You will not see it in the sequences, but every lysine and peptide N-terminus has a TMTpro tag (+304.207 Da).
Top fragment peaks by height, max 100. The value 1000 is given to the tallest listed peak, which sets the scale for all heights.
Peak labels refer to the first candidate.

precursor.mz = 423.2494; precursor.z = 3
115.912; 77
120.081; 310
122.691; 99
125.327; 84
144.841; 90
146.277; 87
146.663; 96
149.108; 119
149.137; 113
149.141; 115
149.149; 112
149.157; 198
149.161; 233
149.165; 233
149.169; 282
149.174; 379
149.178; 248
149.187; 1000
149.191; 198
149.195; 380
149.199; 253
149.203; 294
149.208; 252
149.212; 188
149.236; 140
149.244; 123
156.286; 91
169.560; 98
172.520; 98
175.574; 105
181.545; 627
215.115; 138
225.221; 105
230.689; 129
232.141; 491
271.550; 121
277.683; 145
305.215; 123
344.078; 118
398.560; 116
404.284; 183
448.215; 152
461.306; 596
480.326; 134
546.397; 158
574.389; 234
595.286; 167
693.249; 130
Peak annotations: 232.141: y2, 448.215: y4, 595.286: y5, 404.284: b1, 461.306: b2, 574.389: b3, 215.115: y2-NH3, 546.397: a3, 120.081: F immonium, 305.215: intact tag
Candidate: VGLVFTDGR
Confidence: fairly high, 95%
Modified residues: only the fixed ones
Theoretical neutral mass: 1266.7257 Da
Bonds covered: 6 of 8
Neutral mass: 1266.726 Da
Stretches of unproven order: T6-D7, G8-R9

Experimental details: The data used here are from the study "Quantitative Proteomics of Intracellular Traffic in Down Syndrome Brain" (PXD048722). The sample material stems from Mus musculus. Recorded for this sample: strain: Ts65Dn x B6C3F1 offspring; material: cerebral cortex synaptic fraction; extract: Triton-insoluble synaptic fraction. Digestion protease: trypsin. Acquisition was done on Orbitrap Fusion.